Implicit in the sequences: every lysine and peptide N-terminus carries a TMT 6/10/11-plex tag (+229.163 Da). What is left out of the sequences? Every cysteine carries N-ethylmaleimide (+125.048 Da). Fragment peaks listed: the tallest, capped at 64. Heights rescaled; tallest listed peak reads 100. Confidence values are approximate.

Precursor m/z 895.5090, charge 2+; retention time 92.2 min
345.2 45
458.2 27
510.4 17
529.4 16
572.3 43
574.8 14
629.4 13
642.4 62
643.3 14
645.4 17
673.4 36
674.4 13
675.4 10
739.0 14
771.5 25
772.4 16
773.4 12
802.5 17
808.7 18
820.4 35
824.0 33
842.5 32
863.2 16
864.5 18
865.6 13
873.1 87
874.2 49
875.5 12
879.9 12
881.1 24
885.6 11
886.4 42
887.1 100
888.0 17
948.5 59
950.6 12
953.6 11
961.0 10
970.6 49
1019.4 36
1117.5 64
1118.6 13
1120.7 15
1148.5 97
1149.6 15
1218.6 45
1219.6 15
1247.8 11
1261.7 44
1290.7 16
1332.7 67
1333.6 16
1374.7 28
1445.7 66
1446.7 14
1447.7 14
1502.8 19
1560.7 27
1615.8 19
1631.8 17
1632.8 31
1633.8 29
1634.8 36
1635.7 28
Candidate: DINTFQAEILQLR (confidence 0.99)
Modified residues: only the fixed ones | Chemical formula: C77[13C]4H133N20[15N]O24 | Calculated mass: 1788.9937 Da | Precursor error: +5.4 ppm | Bond coverage: 12 of 12 | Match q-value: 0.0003 | Protein: GRIP and coiled-coil domain-containing protein 2 (Gcc2, Q8CHG3) | Position in protein: 232-244 | Organism: Mus musculus | Precursor neutral mass: 1789.003 Da
Peak labels:
  345.2 b1
  458.2 b2
  529.4 y4
  572.3 b3
  642.4 y5
  643.3 y5 M+1
  645.4 a4
  673.4 b4
  674.4 b4 M+1
  771.5 y6
  772.4 y6 M+1
  802.5 b5-H2O
  820.4 b5
  842.5 y7
  886.4 parent-H2O²⁺
  948.5 b6
  953.6 y8-NH3
  970.6 y8
  1019.4 b7
  1117.5 y9
  1118.6 y9 M+1
  1148.5 b8
  1149.6 b8 M+1
  1218.6 y10
  1219.6 y10 M+1
  1261.7 b9
  1332.7 y11
  1333.6 y11 M+1
  1374.7 b10
  1445.7 y12
  1446.7 y12 M+1
  1502.8 b11
  1615.8 b12

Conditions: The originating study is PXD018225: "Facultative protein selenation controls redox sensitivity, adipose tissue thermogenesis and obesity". Sample source (organism): Mus musculus. Proteins were subjected to digestion with trypsin. The instrument in this experiment was LTQ Orbitrap Velos; ions were fragmented by CID. Fragments were measured at unit resolution, so match them within 0.5 m/z.